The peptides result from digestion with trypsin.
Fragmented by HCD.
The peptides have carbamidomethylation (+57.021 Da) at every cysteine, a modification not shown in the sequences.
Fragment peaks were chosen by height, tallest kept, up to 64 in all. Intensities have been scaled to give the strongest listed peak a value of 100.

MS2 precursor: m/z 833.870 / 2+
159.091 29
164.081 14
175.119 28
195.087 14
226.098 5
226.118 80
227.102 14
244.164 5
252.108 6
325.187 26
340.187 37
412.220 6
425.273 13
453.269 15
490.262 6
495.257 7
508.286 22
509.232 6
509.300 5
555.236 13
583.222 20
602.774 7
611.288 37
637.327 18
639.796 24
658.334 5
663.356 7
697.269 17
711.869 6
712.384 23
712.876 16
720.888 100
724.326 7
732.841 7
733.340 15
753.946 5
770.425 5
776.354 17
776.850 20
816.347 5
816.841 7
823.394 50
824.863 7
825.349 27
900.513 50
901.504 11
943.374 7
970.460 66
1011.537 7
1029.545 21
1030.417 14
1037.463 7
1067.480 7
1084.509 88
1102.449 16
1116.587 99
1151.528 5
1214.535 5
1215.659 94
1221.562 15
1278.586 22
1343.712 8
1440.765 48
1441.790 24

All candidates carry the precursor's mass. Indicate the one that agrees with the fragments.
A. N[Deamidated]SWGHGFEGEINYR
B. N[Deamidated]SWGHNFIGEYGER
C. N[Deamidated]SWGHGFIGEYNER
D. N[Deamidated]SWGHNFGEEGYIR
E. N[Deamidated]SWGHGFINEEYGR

Selected: D, N[Deamidated]SWGHNFGEEGYIR. b and y ions matched in the spectrum: 9 for A, 12 for B, 9 for C, 15 for D and 9 for E.

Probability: 99%
Explained peaks: 175.12 [y1]; 508.29 [y4]; 637.33 [y5]; 823.39 [y7]; 970.46 [y8]; 1084.51 [y9]; 1221.56 [y10]; 611.29 [y10++]; 1278.59 [y11]; 639.80 [y11++]; 732.84 [y12++]; 776.35 [y13++]; 583.22 [b5]; 697.27 [b6]; 1030.42 [b9]; 1067.48 [y9-NH3]; 602.77 [y10-NH3++]; 724.33 [y12-NH3++]; 824.86 [parent-H2O++]; 825.35 [parent-NH3++]; 159.09 [Imm-W]; 776.85 [y13++ 13C]